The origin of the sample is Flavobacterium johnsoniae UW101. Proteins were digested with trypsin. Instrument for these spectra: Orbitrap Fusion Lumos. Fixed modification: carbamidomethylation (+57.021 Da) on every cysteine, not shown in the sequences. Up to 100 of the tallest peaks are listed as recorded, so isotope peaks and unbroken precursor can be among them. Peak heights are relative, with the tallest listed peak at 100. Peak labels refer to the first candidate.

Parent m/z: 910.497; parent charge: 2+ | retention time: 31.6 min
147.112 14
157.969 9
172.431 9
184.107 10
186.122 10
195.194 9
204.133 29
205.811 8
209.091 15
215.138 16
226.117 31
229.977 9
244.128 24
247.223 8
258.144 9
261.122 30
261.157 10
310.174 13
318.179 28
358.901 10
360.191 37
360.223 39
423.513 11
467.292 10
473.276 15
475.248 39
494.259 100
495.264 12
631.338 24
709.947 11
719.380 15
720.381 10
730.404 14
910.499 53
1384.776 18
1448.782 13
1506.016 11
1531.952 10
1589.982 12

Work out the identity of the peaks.
ion	m/z
y1	147.112
y2	204.133
y4	360.223
y5	475.248
y7	631.338
y8	730.404
y14	1448.782
b2	244.128
y2-H2O	186.122
y14-CH4SO	1384.776
b2-H2O	226.117
precursor 2+	910.499
int PYV	360.191
int PYVL	473.276
int PYVLM[+15.9949]V	719.380
int PYVLM[+15.9949]V isotope	720.381

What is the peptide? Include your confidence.
#1 DKKPYVLM[+15.9949]VVGVN[+0.9840]GVGK (98%)

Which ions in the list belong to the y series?
y1, y2, y4, y5, y7, y8 and y14.

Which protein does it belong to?
Signal recognition particle receptor FtsY (ftsY, A5F9Y8), residues 113 to 129.

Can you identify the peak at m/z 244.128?
That's b2 at m/z 244.128, in other words the first 2 residues (DK), charge 1+.